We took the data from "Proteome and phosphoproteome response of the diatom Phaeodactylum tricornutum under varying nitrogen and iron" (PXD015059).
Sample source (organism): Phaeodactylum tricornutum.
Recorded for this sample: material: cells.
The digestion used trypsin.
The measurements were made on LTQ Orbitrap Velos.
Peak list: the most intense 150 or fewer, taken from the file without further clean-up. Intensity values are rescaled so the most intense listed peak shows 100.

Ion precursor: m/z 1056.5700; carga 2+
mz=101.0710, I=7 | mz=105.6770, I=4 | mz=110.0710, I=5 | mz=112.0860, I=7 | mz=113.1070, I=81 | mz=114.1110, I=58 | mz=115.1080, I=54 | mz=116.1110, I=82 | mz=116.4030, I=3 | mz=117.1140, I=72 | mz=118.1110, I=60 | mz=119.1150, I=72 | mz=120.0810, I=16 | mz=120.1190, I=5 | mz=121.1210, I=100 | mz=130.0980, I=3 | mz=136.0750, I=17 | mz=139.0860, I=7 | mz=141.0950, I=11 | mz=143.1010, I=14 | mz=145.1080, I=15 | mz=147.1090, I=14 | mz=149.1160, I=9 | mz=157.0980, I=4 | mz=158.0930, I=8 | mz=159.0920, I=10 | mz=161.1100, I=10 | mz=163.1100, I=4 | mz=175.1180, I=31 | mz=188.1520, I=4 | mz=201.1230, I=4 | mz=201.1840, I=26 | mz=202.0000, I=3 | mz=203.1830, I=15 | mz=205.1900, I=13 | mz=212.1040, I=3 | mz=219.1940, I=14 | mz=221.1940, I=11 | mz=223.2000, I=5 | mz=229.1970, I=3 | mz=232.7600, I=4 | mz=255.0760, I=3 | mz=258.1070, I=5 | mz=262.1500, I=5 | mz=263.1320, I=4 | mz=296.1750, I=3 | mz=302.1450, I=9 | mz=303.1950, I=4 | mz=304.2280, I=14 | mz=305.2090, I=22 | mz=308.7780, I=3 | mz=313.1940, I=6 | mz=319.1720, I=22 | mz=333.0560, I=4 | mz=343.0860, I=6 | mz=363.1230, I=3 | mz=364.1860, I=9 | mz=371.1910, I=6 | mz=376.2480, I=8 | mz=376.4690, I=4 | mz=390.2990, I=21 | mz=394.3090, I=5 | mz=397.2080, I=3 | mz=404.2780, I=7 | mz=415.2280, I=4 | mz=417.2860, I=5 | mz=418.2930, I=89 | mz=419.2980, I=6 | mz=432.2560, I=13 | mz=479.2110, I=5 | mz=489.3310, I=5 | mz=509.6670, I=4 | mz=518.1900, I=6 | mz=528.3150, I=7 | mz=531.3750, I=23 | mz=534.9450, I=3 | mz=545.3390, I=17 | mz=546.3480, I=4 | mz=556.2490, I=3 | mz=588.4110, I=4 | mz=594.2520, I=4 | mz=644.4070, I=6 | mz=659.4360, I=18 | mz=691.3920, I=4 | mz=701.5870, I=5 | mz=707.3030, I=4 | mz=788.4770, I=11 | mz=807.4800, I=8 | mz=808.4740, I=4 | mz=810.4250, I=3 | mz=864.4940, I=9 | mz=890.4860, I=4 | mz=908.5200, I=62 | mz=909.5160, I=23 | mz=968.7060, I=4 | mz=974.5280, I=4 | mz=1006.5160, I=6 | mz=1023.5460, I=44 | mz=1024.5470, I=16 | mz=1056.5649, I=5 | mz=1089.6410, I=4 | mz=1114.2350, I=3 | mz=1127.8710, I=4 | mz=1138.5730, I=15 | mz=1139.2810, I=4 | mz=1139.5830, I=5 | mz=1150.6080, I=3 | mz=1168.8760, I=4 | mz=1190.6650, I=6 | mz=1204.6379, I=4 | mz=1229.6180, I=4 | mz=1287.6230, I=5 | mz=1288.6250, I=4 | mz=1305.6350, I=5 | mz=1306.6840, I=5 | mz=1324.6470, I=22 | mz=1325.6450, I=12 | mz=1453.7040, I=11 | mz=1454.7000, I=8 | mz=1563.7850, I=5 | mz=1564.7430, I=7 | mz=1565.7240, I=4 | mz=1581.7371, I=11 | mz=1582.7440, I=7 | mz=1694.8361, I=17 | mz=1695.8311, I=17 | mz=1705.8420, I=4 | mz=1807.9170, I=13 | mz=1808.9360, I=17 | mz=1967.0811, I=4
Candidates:
#1 [iTRAQ8plex]-LLQEWDDTYVLLGSR [0.99]
Mods: an iTRAQ 8-plex tag on the N-terminus
Precursor error: +2.3 ppm
Protein: Uncharacterized protein (PTTT1_LOCUS10964, A0A8J9SHA4)
Protein positions: 28-42
Protein's organism: Phaeodactylum tricornutum
Residues whose order the peaks leave open: none
Fragment annotation: 101.07 (immonium Q), 112.09 (immonium R-NH3), 113.11 (tag reporter), 114.11 (tag reporter), 115.11 (tag reporter), 116.11 (tag reporter), 117.11 (tag reporter), 118.11 (tag reporter), 119.12 (tag reporter), 120.12 (tag reporter), 121.12 (tag reporter), 136.08 (immonium Y), 158.09 (y1-NH3), 159.09 (immonium W), 175.12 (y1), 258.11 (internal QE), 262.15 (y2), 302.15 (y3-NH3), 305.21 (cleaved tag), 319.17 (y3), 364.19 (internal TYV), 371.19 (internal LQE), 390.30 (a1), 415.23 (y4-NH3), 418.29 (b1), 419.30 (b1 isotope), 432.26 (y4), 479.21 (internal DTYV), 518.19 (internal WDDT), 528.32 (y5-NH3), 531.38 (b2), 545.34 (y5), 644.41 (y6), 659.44 (b3), 788.48 (b4), 807.48 (y7), 908.52 (y8), 909.52 (y8 isotope), 1006.52 (y9-NH3), 1023.55 (y9), 1024.55 (y9 isotope), 1056.56 (precursor++), 1138.57 (y10), 1139.58 (y10 isotope), 1324.65 (y11), 1325.65 (y11 isotope), 1453.70 (y12), 1454.70 (y12 isotope), 1564.74 (y13-NH3), 1581.74 (y13), 1582.74 (y13 isotope), 1694.84 (y14), 1695.83 (y14 isotope)